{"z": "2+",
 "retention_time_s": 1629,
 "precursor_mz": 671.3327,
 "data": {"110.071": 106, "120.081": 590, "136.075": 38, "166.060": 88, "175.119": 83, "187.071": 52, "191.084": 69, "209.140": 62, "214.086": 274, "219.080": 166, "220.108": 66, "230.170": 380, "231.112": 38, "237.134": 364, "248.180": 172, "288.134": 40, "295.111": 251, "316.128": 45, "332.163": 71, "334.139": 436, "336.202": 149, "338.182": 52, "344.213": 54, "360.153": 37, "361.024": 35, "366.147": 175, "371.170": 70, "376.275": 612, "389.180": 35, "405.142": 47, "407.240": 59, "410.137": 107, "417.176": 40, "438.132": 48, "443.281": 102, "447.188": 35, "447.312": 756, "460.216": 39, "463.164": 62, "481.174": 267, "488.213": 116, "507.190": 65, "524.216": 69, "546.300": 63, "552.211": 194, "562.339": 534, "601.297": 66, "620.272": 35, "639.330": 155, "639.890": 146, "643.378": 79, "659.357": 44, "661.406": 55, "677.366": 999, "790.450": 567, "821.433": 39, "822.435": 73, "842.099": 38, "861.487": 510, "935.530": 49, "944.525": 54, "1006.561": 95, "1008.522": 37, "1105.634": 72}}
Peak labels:
376.28: y1
447.31: y2
562.34: y3
677.37: y4
790.45: y5
861.49: y6
1008.52: y7
187.07: b2
334.14: b3
481.17: b4
552.21: b5
659.36: y4-H2O
944.53: y7-CH4SO
316.13: b3-H2O
417.18: b4-CH4SO
463.16: b4-H2O
488.21: b5-CH4SO
601.30: b6-CH4SO
524.22: a5
639.33: prec-CH4SO++
191.08: internal M[Oxidation]A-CO
219.08: internal M[Oxidation]A
295.11: internal FM[Oxidation]
332.16: internal M[Oxidation]AL
366.15: internal FM[Oxidation]A
410.14: internal DFM[Oxidation]
447.19: internal M[Oxidation]ALD
120.08: imm(F)
230.17: tag ion
First choice: ADFM[Oxidation]ALDDAK[TMT6plex]
Posterior probability: 0.99
Molecular formula: C55[13C]4H93N12[15N]O20S | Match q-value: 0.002 | Organism: Oceanidesulfovibrio marinus | Measured neutral mass: 1340.651 Da

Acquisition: Source organism: Oceanidesulfovibrio marinus. Sample details: run type: fraction series; strain: CS1; material: cells. The digest was prepared with trypsin. Instrument used: Q Exactive Plus. Fragmentation used: HCD.